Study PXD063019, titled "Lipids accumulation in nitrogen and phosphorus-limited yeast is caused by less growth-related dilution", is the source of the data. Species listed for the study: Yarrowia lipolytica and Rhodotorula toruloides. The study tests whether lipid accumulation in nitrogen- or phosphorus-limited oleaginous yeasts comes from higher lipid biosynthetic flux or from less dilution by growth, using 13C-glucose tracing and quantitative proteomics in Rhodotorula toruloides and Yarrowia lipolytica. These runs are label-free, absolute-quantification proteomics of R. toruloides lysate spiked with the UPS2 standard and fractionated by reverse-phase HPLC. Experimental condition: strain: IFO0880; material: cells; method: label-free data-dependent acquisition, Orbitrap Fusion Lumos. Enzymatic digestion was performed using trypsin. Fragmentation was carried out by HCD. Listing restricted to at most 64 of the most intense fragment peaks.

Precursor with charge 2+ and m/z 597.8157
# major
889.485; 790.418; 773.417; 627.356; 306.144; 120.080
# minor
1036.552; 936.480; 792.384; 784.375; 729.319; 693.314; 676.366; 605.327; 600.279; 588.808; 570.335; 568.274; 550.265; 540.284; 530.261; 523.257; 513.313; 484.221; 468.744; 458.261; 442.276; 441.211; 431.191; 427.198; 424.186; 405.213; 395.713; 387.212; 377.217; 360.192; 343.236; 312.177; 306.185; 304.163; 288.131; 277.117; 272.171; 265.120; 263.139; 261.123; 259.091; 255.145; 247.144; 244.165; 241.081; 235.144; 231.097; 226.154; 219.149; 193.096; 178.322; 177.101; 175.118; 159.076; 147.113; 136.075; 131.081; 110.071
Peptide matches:
1. TGFVYGGAGLPR [99%]
Mods: none
Calculated mass: 1193.6193 Da
Precursor error: -2.1 ppm
Matched intensity: 73%
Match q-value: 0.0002
Measured neutral mass: 1193.617 Da
Cleavage: one end was not made by the enzyme
Order not fixed by the main ion series: T1-G2, G9-L10
Fragment annotation:
y1: 175.118
y2: 272.171
y4: 442.276
y5: 513.313
y6: 570.335
y7: 627.356
y8: 790.418
y8++: 395.713
y9: 889.485
y10: 1036.552
b2: 159.076
b3: 306.144
b4: 405.213
b5: 568.274
y2-NH3: 255.145
b3-H2O: 288.131
b5-H2O: 550.265
a2: 131.081
a4: 377.217
a5: 540.284
precursor-H2O++: 588.808
int. FV-CO: 219.149
int. VY-CO: 235.144
int. FV: 247.144
int. VY: 263.139
int. GFV: 304.163
Imm-F: 120.080
Imm-Y: 136.075